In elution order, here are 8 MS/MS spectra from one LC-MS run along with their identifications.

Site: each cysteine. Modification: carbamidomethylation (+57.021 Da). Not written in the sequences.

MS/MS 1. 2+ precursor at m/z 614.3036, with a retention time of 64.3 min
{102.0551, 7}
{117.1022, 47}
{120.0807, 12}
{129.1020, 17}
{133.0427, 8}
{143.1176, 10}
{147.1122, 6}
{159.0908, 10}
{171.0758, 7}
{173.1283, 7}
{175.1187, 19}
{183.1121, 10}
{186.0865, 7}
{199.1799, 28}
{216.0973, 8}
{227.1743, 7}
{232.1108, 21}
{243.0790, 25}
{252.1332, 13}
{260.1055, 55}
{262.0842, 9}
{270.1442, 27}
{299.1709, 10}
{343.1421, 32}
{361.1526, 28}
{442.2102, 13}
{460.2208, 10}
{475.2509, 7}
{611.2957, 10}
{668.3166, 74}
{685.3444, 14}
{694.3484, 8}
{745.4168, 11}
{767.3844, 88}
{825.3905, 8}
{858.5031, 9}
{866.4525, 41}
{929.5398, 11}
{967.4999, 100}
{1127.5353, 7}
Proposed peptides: {"VCTVVGCYIR via the M+1 peak": "99%"}
Ion assignments:
{102.0551, 7} unassigned
{117.1022, 47} unassigned
{120.0807, 12} unassigned
{129.1020, 17} unassigned
{133.0427, 8} immonium C(cam)
{143.1176, 10} unassigned
{147.1122, 6} unassigned
{159.0908, 10} unassigned
{171.0758, 7} unassigned
{173.1283, 7} unassigned
{175.1187, 19} y1
{183.1121, 10} unassigned
{186.0865, 7} unassigned
{199.1799, 28} unassigned
{216.0973, 8} unassigned
{227.1743, 7} unassigned
{232.1108, 21} a2
{243.0790, 25} unassigned
{252.1332, 13} unassigned
{260.1055, 55} b2
{262.0842, 9} internal CT
{270.1442, 27} unassigned
{299.1709, 10} unassigned
{343.1421, 32} b3-H2O
{361.1526, 28} b3
{442.2102, 13} b4-H2O
{460.2208, 10} b4
{475.2509, 7} y8-H2O++
{611.2957, 10} y4
{668.3166, 74} y5
{685.3444, 14} unassigned
{694.3484, 8} unassigned
{745.4168, 11} unassigned
{767.3844, 88} y6
{825.3905, 8} unassigned
{858.5031, 9} unassigned
{866.4525, 41} y7
{929.5398, 11} unassigned
{967.4999, 100} y8
{1127.5353, 7} y9

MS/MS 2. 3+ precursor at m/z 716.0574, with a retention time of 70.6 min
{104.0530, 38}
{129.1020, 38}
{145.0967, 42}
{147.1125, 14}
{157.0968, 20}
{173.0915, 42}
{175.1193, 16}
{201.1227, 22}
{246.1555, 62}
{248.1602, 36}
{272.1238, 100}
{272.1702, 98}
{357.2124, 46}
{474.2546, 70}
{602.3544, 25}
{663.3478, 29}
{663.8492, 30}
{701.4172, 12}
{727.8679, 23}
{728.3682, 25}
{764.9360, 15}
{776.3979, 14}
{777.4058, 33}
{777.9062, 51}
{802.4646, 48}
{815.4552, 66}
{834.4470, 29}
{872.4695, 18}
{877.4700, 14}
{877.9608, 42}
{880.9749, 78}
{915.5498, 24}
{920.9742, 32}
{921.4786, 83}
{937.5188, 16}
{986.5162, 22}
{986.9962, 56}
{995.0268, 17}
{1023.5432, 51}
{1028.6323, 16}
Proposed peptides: {"VGDIMTEENKLITVKPETK via the M+1 peak": "99%"}
Ion assignments:
{104.0530, 38} immonium M
{129.1020, 38} a2
{145.0967, 42} unassigned
{147.1125, 14} y1
{157.0968, 20} b2
{173.0915, 42} unassigned
{175.1193, 16} unassigned
{201.1227, 22} internal TV
{246.1555, 62} unassigned
{248.1602, 36} y2
{272.1238, 100} b3
{272.1702, 98} unassigned
{357.2124, 46} unassigned
{474.2546, 70} y4
{602.3544, 25} y5
{663.3478, 29} unassigned
{663.8492, 30} unassigned
{701.4172, 12} y6
{727.8679, 23} unassigned
{728.3682, 25} unassigned
{764.9360, 15} y13++
{776.3979, 14} unassigned
{777.4058, 33} unassigned
{777.9062, 51} unassigned
{802.4646, 48} y7
{815.4552, 66} y14++
{834.4470, 29} unassigned
{872.4695, 18} y15-NH3++
{877.4700, 14} unassigned
{877.9608, 42} unassigned
{880.9749, 78} y15++
{915.5498, 24} y8
{920.9742, 32} unassigned
{921.4786, 83} unassigned
{937.5188, 16} y16++
{986.5162, 22} y17-NH3++
{986.9962, 56} unassigned
{995.0268, 17} y17++
{1023.5432, 51} y18++
{1028.6323, 16} y9

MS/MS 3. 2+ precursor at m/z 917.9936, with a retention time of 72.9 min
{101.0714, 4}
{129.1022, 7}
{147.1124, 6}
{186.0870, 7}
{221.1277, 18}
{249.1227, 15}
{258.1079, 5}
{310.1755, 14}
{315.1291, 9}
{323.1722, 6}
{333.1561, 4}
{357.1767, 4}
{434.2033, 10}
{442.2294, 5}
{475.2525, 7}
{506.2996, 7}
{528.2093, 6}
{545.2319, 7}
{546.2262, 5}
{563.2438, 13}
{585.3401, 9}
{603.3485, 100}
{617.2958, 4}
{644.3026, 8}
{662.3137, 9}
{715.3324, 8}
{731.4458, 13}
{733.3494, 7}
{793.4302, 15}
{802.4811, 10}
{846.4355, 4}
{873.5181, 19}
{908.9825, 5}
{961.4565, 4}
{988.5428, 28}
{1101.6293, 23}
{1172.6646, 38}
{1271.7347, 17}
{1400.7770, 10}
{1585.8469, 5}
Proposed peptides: {"TFGQEVALDAAKPPVYK via the M+1 peak": "99%"}
Ion assignments:
{101.0714, 4} immonium Q
{129.1022, 7} y1-H2O
{147.1124, 6} y1
{186.0870, 7} internal GQ
{221.1277, 18} a2
{249.1227, 15} b2
{258.1079, 5} internal QE
{310.1755, 14} y2
{315.1291, 9} internal GQE
{323.1722, 6} unassigned
{333.1561, 4} internal FGQ
{357.1767, 4} internal QEV
{434.2033, 10} b4
{442.2294, 5} unassigned
{475.2525, 7} unassigned
{506.2996, 7} y4
{528.2093, 6} unassigned
{545.2319, 7} b5-H2O
{546.2262, 5} unassigned
{563.2438, 13} b5
{585.3401, 9} unassigned
{603.3485, 100} y5
{617.2958, 4} unassigned
{644.3026, 8} b6-H2O
{662.3137, 9} b6
{715.3324, 8} b7-H2O
{731.4458, 13} y6
{733.3494, 7} b7
{793.4302, 15} y15++
{802.4811, 10} y7
{846.4355, 4} b8
{873.5181, 19} y8
{908.9825, 5} p-NH3++
{961.4565, 4} b9
{988.5428, 28} y9
{1101.6293, 23} y10
{1172.6646, 38} y11
{1271.7347, 17} y12
{1400.7770, 10} y13
{1585.8469, 5} y15

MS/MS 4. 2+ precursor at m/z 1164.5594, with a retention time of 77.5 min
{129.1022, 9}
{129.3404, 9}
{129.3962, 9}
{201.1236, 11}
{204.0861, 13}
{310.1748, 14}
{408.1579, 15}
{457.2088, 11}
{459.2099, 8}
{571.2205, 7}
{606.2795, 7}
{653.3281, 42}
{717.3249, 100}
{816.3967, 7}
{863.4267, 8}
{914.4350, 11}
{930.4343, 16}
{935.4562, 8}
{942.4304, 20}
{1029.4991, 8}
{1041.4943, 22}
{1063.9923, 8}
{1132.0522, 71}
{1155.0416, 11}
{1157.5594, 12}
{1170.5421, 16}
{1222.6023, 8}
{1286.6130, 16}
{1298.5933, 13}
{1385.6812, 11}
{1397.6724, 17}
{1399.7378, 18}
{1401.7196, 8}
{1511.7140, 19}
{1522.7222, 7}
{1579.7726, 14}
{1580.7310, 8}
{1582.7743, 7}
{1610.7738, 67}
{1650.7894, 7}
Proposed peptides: {"TVEEFAAGHVEGAVNVPYM[Oxidation]YK via the M+1 peak": "99%"}
Ion assignments:
{129.1022, 9} y1-H2O
{129.3404, 9} unassigned
{129.3962, 9} unassigned
{201.1236, 11} b2
{204.0861, 13} unassigned
{310.1748, 14} y2
{408.1579, 15} internal PYM[Oxidation]
{457.2088, 11} y3
{459.2099, 8} b4
{571.2205, 7} internal PYM[Oxidation]Y
{606.2795, 7} b5
{653.3281, 42} y5-CH4SO
{717.3249, 100} y5
{816.3967, 7} y6
{863.4267, 8} unassigned
{914.4350, 11} a9
{930.4343, 16} y7
{935.4562, 8} unassigned
{942.4304, 20} b9
{1029.4991, 8} y8
{1041.4943, 22} b10
{1063.9923, 8} y19++
{1132.0522, 71} p-CH4SO++
{1155.0416, 11} p-H2O++
{1157.5594, 12} y10
{1170.5421, 16} b11
{1222.6023, 8} y11-CH4SO
{1286.6130, 16} y11
{1298.5933, 13} b13
{1385.6812, 11} y12
{1397.6724, 17} b14
{1399.7378, 18} unassigned
{1401.7196, 8} unassigned
{1511.7140, 19} b15
{1522.7222, 7} y13
{1579.7726, 14} y14
{1580.7310, 8} unassigned
{1582.7743, 7} a16
{1610.7738, 67} b16
{1650.7894, 7} y15

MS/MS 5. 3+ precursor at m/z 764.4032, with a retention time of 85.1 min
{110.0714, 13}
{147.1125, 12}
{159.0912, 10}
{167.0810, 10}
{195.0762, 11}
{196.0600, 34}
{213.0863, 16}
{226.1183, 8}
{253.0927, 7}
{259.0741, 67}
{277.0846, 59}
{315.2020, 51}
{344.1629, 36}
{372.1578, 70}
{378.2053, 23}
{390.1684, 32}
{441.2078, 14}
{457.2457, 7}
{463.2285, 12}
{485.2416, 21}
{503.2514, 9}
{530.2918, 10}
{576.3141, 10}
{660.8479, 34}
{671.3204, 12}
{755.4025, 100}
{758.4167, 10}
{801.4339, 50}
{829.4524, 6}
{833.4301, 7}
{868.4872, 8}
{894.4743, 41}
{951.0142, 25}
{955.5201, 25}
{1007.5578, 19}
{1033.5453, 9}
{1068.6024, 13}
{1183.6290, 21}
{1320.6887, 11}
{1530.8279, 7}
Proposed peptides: {"EM[Oxidation]ILWAPIHDISIPQSQPAK via the M+1 peak": "99%"}
Ion assignments:
{110.0714, 13} immonium H
{147.1125, 12} y1
{159.0912, 10} immonium W
{167.0810, 10} unassigned
{195.0762, 11} unassigned
{196.0600, 34} unassigned
{213.0863, 16} b2-CH4SO
{226.1183, 8} internal PQ
{253.0927, 7} internal HD
{259.0741, 67} b2-H2O
{277.0846, 59} b2
{315.2020, 51} y3
{344.1629, 36} unassigned
{372.1578, 70} b3-H2O
{378.2053, 23} y7++
{390.1684, 32} b3
{441.2078, 14} internal PQSQ
{457.2457, 7} unassigned
{463.2285, 12} internal PIHD
{485.2416, 21} b4-H2O
{503.2514, 9} b4
{530.2918, 10} y5
{576.3141, 10} internal PIHDI
{660.8479, 34} y12++
{671.3204, 12} b5-H2O
{755.4025, 100} y7
{758.4167, 10} unassigned
{801.4339, 50} y15++
{829.4524, 6} unassigned
{833.4301, 7} unassigned
{868.4872, 8} y8
{894.4743, 41} y16++
{951.0142, 25} y17++
{955.5201, 25} y9
{1007.5578, 19} y18++
{1033.5453, 9} unassigned
{1068.6024, 13} y10
{1183.6290, 21} y11
{1320.6887, 11} y12
{1530.8279, 7} y14

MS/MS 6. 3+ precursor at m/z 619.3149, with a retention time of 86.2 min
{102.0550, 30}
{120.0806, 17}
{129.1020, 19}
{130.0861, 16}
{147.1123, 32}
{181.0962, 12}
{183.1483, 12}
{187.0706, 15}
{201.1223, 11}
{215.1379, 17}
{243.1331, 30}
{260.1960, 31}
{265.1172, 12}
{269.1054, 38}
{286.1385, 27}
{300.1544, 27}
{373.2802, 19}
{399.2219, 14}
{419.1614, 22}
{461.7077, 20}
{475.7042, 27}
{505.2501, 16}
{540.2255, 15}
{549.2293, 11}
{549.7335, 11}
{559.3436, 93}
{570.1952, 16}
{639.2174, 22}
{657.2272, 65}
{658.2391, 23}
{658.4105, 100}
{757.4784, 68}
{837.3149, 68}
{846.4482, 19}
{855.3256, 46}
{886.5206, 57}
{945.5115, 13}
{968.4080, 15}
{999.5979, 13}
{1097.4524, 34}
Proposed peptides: {"MHADDSPTLEVVGEILK via the M+2 peak": "99%"}
Ion assignments:
{102.0550, 30} immonium E
{120.0806, 17} unassigned
{129.1020, 19} y1-H2O
{130.0861, 16} y1-NH3
{147.1123, 32} y1
{181.0962, 12} unassigned
{183.1483, 12} unassigned
{187.0706, 15} internal AD
{201.1223, 11} unassigned
{215.1379, 17} internal TL
{243.1331, 30} internal LE
{260.1960, 31} y2
{265.1172, 12} unassigned
{269.1054, 38} b2
{286.1385, 27} internal SPT
{300.1544, 27} internal GEI
{373.2802, 19} y3
{399.2219, 14} internal SPTL
{419.1614, 22} b8-H2O++
{461.7077, 20} unassigned
{475.7042, 27} b9-H2O++
{505.2501, 16} unassigned
{540.2255, 15} b10-H2O++
{549.2293, 11} b10++
{549.7335, 11} b10++ M+1
{559.3436, 93} y5
{570.1952, 16} b5
{639.2174, 22} b6-H2O
{657.2272, 65} b6
{658.2391, 23} unassigned
{658.4105, 100} y6
{757.4784, 68} y7
{837.3149, 68} b8-H2O
{846.4482, 19} unassigned
{855.3256, 46} b8
{886.5206, 57} y8
{945.5115, 13} unassigned
{968.4080, 15} b9
{999.5979, 13} y9
{1097.4524, 34} b10

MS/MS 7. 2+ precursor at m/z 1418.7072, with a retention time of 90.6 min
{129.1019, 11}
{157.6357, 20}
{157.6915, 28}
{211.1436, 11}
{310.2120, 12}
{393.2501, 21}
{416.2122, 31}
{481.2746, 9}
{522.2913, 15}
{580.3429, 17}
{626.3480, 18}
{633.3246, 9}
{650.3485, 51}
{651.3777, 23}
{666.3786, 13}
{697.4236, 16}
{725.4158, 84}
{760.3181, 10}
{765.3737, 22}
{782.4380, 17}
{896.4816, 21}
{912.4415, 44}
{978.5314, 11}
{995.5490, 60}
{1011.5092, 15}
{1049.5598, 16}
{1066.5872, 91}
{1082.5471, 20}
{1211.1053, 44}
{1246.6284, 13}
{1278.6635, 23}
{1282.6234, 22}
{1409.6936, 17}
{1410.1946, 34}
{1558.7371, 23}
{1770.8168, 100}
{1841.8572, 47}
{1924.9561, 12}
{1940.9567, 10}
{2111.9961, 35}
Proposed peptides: {"SKEAPLVGNVAPDFEAEAVFDQEFVK": "99%"}
Ion assignments:
{129.1019, 11} y1-H2O
{157.6357, 20} unassigned
{157.6915, 28} unassigned
{211.1436, 11} internal PL
{310.2120, 12} internal PLV
{393.2501, 21} y3
{416.2122, 31} b4
{481.2746, 9} internal PLVGN
{522.2913, 15} y4
{580.3429, 17} internal PLVGNV
{626.3480, 18} b6
{633.3246, 9} y5-NH3
{650.3485, 51} y5
{651.3777, 23} unassigned
{666.3786, 13} unassigned
{697.4236, 16} a7
{725.4158, 84} b7
{760.3181, 10} unassigned
{765.3737, 22} y6
{782.4380, 17} b8
{896.4816, 21} b9
{912.4415, 44} y7
{978.5314, 11} b10-NH3
{995.5490, 60} b10
{1011.5092, 15} y8
{1049.5598, 16} b11-NH3
{1066.5872, 91} b11
{1082.5471, 20} y9
{1211.1053, 44} y22++
{1246.6284, 13} y23++
{1278.6635, 23} b13
{1282.6234, 22} y11
{1409.6936, 17} p-H2O++
{1410.1946, 34} p-NH3++
{1558.7371, 23} y13
{1770.8168, 100} y15
{1841.8572, 47} y16
{1924.9561, 12} b19
{1940.9567, 10} unassigned
{2111.9961, 35} y19

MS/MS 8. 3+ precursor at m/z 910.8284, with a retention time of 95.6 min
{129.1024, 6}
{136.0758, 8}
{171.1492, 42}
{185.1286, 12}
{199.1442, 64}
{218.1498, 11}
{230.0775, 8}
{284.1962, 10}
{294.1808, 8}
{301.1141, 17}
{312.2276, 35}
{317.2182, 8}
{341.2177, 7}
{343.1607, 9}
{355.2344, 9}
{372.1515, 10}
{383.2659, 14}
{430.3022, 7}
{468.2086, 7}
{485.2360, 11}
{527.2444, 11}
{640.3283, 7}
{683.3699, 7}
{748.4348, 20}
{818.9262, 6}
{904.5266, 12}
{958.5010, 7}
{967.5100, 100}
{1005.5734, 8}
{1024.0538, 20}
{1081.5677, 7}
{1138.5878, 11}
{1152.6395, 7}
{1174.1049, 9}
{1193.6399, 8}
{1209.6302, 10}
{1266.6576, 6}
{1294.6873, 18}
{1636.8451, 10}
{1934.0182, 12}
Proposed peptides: {"VVLAANDLPSINDITYDELKDIVAK via the M+1 peak": "99%"}
Ion assignments:
{129.1024, 6} y1-H2O
{136.0758, 8} immonium Y
{171.1492, 42} a2
{185.1286, 12} internal LA
{199.1442, 64} b2
{218.1498, 11} y2
{230.0775, 8} internal ND
{284.1962, 10} internal VLA
{294.1808, 8} unassigned
{301.1141, 17} internal AND
{312.2276, 35} b3
{317.2182, 8} y3
{341.2177, 7} unassigned
{343.1607, 9} internal NDL
{355.2344, 9} internal VLAA
{372.1515, 10} internal AAND
{383.2659, 14} b4
{430.3022, 7} y4
{468.2086, 7} unassigned
{485.2360, 11} unassigned
{527.2444, 11} internal PSIND
{640.3283, 7} internal PSINDI
{683.3699, 7} b7
{748.4348, 20} unassigned
{818.9262, 6} y14++
{904.5266, 12} unassigned
{958.5010, 7} y17-H2O++
{967.5100, 100} y17++
{1005.5734, 8} unassigned
{1024.0538, 20} y18++
{1081.5677, 7} y19++
{1138.5878, 11} y20++
{1152.6395, 7} unassigned
{1174.1049, 9} y21++
{1193.6399, 8} y10
{1209.6302, 10} y22++
{1266.6576, 6} unassigned
{1294.6873, 18} y11
{1636.8451, 10} y14
{1934.0182, 12} y17

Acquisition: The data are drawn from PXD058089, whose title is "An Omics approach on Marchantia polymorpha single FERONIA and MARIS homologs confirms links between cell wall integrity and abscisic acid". The specimen is from Marchantia polymorpha. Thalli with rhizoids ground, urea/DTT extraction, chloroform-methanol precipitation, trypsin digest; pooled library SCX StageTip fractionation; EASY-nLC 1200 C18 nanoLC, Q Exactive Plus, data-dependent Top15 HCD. Sample details: run type: fraction series; material: thallus with rhizoids; pooled conditions: Tak-1, Tak-2, Mpfer-1, Mpmri-1; extract: strong cation exchange fractionation; fraction: SCX fraction 8. The proteins had been digested by trypsin. Spectra were recorded on Q Exactive Plus using HCD fragmentation.